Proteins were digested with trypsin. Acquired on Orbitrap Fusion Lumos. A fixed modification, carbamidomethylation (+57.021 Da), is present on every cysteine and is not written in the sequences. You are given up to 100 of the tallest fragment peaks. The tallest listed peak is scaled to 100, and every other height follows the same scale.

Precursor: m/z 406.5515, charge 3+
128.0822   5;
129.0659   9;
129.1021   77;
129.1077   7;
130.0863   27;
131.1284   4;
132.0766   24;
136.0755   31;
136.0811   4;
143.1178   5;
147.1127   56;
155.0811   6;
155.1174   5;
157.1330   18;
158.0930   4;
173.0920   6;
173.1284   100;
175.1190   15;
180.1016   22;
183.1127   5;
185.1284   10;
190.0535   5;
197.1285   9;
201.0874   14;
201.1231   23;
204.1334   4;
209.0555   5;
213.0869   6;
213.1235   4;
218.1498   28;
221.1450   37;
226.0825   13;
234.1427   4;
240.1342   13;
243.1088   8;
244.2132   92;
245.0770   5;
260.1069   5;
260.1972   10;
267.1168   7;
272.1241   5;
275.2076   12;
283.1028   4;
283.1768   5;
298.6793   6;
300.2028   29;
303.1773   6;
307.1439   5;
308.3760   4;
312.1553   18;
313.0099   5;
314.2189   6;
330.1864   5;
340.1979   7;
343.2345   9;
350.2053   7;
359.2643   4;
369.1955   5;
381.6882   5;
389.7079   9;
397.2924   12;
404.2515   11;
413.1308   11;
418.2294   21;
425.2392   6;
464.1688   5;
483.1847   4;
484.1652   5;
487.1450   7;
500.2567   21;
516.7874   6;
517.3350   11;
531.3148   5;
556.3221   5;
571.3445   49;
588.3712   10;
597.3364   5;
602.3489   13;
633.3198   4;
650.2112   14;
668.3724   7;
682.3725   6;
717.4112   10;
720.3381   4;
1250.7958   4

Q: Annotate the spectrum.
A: y1 (147.1127) | y2 (275.2076) | y3 (404.2515) | y4 (517.3350) | y5 (588.3712) | y6 (717.4112) | b2 (201.1231) | y1-H2O (129.1021) | y1-NH3 (130.0863) | y5-NH3 (571.3445) | y6-H2O(2+) (350.2053) | y9-H2O(2+) (500.2567) | b2-H2O (183.1127) | b3-NH3 (312.1553) | a2 (173.1284)

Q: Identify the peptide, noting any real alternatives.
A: SIQGDEAIEKK (prob. 99%)

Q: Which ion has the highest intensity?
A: m/z 173.1284 is a2: the first 2 residues (SI), charge 1+, minus CO.

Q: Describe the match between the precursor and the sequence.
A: The calculated value is m/z 406.5506, and the resulting error is +2.2 ppm.